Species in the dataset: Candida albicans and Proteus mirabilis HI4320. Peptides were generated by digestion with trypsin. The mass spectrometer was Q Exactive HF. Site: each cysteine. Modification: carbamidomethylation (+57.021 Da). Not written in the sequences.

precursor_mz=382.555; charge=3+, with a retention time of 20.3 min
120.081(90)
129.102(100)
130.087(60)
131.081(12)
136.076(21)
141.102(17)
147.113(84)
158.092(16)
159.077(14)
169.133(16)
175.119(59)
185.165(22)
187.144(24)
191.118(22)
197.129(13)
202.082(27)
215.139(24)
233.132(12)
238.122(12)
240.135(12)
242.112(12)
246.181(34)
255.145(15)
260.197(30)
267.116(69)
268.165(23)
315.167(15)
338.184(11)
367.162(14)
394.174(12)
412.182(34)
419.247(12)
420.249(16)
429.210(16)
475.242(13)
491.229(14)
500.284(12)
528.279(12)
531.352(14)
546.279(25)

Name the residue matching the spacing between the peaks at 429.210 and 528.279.
Measured gap 99.069 versus residue mass 99.068: a match to valine (V).

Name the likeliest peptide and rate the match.
KEGNVSATIVK - 99%

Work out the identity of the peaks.
y1-H2O 129.102; y1 147.113; y1-NH3 130.087; y2 246.181; b4-NH3 412.182; b4 429.210; b3 315.167; y5 531.352; b2-H2O 240.135; b5 528.279; a5 500.284